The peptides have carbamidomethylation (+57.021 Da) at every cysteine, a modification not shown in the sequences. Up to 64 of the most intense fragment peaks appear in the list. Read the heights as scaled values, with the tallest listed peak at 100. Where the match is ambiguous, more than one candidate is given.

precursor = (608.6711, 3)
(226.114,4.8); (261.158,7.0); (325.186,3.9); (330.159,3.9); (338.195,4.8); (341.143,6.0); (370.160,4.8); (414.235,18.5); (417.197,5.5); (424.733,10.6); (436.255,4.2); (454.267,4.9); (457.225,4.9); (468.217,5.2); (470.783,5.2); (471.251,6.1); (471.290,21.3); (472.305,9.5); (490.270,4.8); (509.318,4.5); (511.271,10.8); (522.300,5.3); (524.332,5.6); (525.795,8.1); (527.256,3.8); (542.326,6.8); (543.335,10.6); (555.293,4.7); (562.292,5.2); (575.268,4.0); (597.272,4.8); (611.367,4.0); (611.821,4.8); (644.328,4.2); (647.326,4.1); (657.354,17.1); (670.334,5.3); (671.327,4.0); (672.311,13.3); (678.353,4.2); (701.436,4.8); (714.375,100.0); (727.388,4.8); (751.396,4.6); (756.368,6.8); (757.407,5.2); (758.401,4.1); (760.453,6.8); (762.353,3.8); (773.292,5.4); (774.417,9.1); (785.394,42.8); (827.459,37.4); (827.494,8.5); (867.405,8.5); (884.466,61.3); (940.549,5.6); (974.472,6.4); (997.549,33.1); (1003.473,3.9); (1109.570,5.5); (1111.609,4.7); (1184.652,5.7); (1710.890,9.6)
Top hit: KAGDWGGLVILGDAPINK (confident)
Calculated mass: 1822.9941 Da
Share of listed intensity explained: 59%
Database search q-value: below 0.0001
Observed mass: 1822.991 Da
Stretches of unproven order: K1-G7, P15-I16, N17-K18
Fragment annotation:
(226.114,4.8) [unassigned]; (261.158,7.0) [y2]; (325.186,3.9) [PIN internal]; (330.159,3.9) [unassigned]; (338.195,4.8) [unassigned]; (341.143,6.0) [unassigned]; (370.160,4.8) [unassigned]; (414.235,18.5) [y8 2+]; (417.197,5.5) [unassigned]; (424.733,10.6) [unassigned]; (436.255,4.2) [unassigned]; (454.267,4.9) [y4-NH3]; (457.225,4.9) [unassigned]; (468.217,5.2) [unassigned]; (470.783,5.2) [y9 2+]; (471.251,6.1) [unassigned]; (471.290,21.3) [y4]; (472.305,9.5) [unassigned]; (490.270,4.8) [b10-H2O 2+]; (509.318,4.5) [unassigned]; (511.271,10.8) [unassigned]; (522.300,5.3) [unassigned]; (524.332,5.6) [unassigned]; (525.795,8.1) [unassigned]; (527.256,3.8) [unassigned]; (542.326,6.8) [y5]; (543.335,10.6) [unassigned]; (555.293,4.7) [unassigned]; (562.292,5.2) [unassigned]; (575.268,4.0) [unassigned]; (597.272,4.8) [b6-H2O]; (611.367,4.0) [unassigned]; (611.821,4.8) [unassigned]; (644.328,4.2) [unassigned]; (647.326,4.1) [unassigned]; (657.354,17.1) [y6]; (670.334,5.3) [unassigned]; (671.327,4.0) [unassigned]; (672.311,13.3) [b7]; (678.353,4.2) [unassigned]; (701.436,4.8) [unassigned]; (714.375,100.0) [y7]; (727.388,4.8) [unassigned]; (751.396,4.6) [unassigned]; (756.368,6.8) [unassigned]; (757.407,5.2) [unassigned]; (758.401,4.1) [unassigned]; (760.453,6.8) [unassigned]; (762.353,3.8) [unassigned]; (773.292,5.4) [unassigned]; (774.417,9.1) [unassigned]; (785.394,42.8) [b8]; (827.459,37.4) [y8]; (827.494,8.5) [unassigned]; (867.405,8.5) [unassigned]; (884.466,61.3) [b9]; (940.549,5.6) [y9]; (974.472,6.4) [unassigned]; (997.549,33.1) [b10]; (1003.473,3.9) [unassigned]; (1109.570,5.5) [unassigned]; (1111.609,4.7) [unassigned]; (1184.652,5.7) [unassigned]; (1710.890,9.6) [unassigned]

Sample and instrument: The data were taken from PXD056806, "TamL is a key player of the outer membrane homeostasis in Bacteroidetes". Sample: Flavobacterium johnsoniae. Conditions of this sample: medium: CYE medium. The digestion used trypsin. MS used: timsTOF Pro.